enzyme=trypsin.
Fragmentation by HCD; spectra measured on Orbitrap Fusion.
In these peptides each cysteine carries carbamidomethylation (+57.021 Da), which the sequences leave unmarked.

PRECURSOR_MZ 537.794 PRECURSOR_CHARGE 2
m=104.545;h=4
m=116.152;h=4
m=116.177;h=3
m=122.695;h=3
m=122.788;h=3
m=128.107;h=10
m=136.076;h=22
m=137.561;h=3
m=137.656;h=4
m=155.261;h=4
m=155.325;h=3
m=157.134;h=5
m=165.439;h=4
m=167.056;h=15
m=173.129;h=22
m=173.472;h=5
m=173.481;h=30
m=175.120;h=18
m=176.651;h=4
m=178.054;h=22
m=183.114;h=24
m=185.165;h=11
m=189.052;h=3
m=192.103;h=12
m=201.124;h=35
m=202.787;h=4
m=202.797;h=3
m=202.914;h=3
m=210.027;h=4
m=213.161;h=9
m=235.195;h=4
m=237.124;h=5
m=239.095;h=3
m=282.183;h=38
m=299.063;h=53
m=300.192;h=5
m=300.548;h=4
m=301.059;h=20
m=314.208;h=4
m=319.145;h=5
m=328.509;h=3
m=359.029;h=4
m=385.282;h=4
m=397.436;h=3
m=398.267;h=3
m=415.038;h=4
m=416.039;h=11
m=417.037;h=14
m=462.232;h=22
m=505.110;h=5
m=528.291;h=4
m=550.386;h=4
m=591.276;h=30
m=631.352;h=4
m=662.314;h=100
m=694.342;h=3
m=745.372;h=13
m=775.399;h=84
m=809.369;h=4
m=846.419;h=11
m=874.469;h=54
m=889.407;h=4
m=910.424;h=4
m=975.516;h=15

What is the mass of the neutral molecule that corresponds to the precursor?
The neutral mass is 1073.573 Da, from (m/z − 1.00728) × 2.

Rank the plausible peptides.
#1 VTVLAESAER, near certain

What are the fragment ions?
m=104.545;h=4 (?)
m=116.152;h=4 (?)
m=116.177;h=3 (?)
m=122.695;h=3 (?)
m=122.788;h=3 (?)
m=128.107;h=10 (?)
m=136.076;h=22 (?)
m=137.561;h=3 (?)
m=137.656;h=4 (?)
m=155.261;h=4 (?)
m=155.325;h=3 (?)
m=157.134;h=5 (?)
m=165.439;h=4 (?)
m=167.056;h=15 (?)
m=173.129;h=22 (a2)
m=173.472;h=5 (?)
m=173.481;h=30 (?)
m=175.120;h=18 (y1)
m=176.651;h=4 (?)
m=178.054;h=22 (?)
m=183.114;h=24 (b2-H2O)
m=185.165;h=11 (int(VL-CO))
m=189.052;h=3 (?)
m=192.103;h=12 (?)
m=201.124;h=35 (b2)
m=202.787;h=4 (?)
m=202.797;h=3 (?)
m=202.914;h=3 (?)
m=210.027;h=4 (?)
m=213.161;h=9 (int(VL))
m=235.195;h=4 (?)
m=237.124;h=5 (?)
m=239.095;h=3 (?)
m=282.183;h=38 (b3-H2O)
m=299.063;h=53 (?)
m=300.192;h=5 (b3)
m=300.548;h=4 (?)
m=301.059;h=20 (?)
m=314.208;h=4 (int(TVL))
m=319.145;h=5 (?)
m=328.509;h=3 (?)
m=359.029;h=4 (?)
m=385.282;h=4 (?)
m=397.436;h=3 (?)
m=398.267;h=3 (?)
m=415.038;h=4 (?)
m=416.039;h=11 (?)
m=417.037;h=14 (?)
m=462.232;h=22 (y4)
m=505.110;h=5 (?)
m=528.291;h=4 (?)
m=550.386;h=4 (?)
m=591.276;h=30 (y5)
m=631.352;h=4 (?)
m=662.314;h=100 (y6)
m=694.342;h=3 (?)
m=745.372;h=13 (?)
m=775.399;h=84 (y7)
m=809.369;h=4 (?)
m=846.419;h=11 (?)
m=874.469;h=54 (y8)
m=889.407;h=4 (?)
m=910.424;h=4 (?)
m=975.516;h=15 (y9)

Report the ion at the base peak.
Peak at m/z 662.314, assigned y6: the last 6 residues (AESAER), charge 1+.

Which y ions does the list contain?
y1, y4, y5, y6, y7, y8 and y9.

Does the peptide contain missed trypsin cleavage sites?
No.

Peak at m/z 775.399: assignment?
You are looking at y7 at m/z 775.399, which corresponds to the last 7 residues (LAESAER), charge 1+.